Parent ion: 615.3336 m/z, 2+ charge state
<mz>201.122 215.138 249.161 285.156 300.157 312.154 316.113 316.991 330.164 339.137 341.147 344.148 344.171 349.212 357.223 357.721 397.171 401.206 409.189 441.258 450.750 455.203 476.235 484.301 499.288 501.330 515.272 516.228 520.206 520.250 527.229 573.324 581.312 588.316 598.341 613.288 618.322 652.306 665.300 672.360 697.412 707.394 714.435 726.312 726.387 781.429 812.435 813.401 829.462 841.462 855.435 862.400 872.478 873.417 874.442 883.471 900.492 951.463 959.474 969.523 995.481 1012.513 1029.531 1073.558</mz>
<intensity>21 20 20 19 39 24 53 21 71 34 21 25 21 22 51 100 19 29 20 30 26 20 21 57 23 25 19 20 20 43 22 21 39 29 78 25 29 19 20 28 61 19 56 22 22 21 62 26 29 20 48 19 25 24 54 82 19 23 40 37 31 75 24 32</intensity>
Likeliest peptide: TVEADVNGLRR
Confidence: firm
Mods: none
Molecular formula: C50H88N18O18
Calculated mass: 1228.6524 Da
Precursor error: +0.2 ppm
Source protein: Keratin, type I cytoskeletal 16 (KRT16, P08779)
Specificity: one end was not made by the enzyme
Matched peaks:
201.122 → b2
285.156 → internal-NGL
312.154 → b3-H2O
316.113 → internal-EAD
330.164 → b3
349.212 → y6-NH3^2
357.721 → y6^2
401.206 → b4
441.258 → internal-NGLR
450.750 → y8^2
484.301 → y4-NH3
501.330 → y4
515.272 → y9^2
516.228 → b5
598.341 → y5-NH3
697.412 → y6-NH3
714.435 → y6
812.435 → y7-NH3
829.462 → y7
883.471 → y8-NH3
900.492 → y8
1012.513 → y9-NH3
1029.531 → y9

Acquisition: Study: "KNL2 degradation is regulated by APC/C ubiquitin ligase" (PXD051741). The sample was sourced from Arabidopsis thaliana. The sample: extract: IgG bead affinity purification, in-gel tryptic digest. Enzyme used for proteolysis: trypsin. The mass spectrometer used for acquisition was maXis.